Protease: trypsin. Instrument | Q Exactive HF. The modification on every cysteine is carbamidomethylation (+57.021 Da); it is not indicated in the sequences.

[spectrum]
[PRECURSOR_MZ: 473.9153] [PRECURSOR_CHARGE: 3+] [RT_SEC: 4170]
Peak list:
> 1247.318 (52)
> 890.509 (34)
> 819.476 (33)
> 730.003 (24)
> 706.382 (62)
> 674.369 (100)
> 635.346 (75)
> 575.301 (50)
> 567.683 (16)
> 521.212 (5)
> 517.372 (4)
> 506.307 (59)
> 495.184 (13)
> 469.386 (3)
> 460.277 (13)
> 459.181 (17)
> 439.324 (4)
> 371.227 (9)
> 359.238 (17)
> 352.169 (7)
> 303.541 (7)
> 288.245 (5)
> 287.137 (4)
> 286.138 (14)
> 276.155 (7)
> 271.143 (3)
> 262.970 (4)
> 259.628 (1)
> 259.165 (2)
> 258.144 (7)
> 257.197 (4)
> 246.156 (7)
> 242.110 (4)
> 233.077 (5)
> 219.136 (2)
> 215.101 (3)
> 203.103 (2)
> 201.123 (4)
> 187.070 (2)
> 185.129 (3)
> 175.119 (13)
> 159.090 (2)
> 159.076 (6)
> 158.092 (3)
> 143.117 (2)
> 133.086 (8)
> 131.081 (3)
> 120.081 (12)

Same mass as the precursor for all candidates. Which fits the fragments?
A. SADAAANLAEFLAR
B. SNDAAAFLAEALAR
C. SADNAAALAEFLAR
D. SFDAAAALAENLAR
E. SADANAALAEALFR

SADNAAALAEFLAR, choice C.

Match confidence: 0.90
Peak labels:
  120.081 immonium F
  131.081 a2
  158.092 y1-NH3
  159.076 b2
  175.119 y1
  185.129 internal-AL
  187.070 internal-AD
  246.156 y2
  359.238 y3
  459.181 b5
  506.307 y4
  635.346 y5
  706.382 y6
  819.476 y7
  890.509 y8